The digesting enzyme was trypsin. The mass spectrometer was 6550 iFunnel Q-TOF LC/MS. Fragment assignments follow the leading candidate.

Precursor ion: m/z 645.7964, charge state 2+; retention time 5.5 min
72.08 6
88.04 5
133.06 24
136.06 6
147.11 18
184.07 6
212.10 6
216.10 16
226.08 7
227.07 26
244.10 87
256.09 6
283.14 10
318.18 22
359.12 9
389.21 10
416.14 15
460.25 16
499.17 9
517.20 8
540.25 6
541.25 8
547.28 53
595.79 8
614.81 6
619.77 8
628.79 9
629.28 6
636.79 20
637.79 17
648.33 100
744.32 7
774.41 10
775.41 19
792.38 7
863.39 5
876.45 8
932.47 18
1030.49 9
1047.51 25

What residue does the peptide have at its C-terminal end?
The residue is lysine (K).

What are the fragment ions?
147.11: y1 +K | 318.18: y3 +GN | 389.21: y4 +A | 460.25: y5 +A | 547.28: y6 +S | 774.41: y8 +QV | 932.47: y10 +GT | 1047.51: y11 +D | 244.10: b2 +DQ | 359.12: b3 +D | 416.14: b4 +G | 517.20: b5 +T | 744.32: b7 +QV | 1030.49: y11-17 | 226.08: b2-18 | 227.07: b2-17 | 499.17: b5-18 | 216.10: a2 | 636.79: prec-18^2 | 72.08: imm(V)

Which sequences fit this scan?
DQDGTQVSAAGNK (prob. 99%)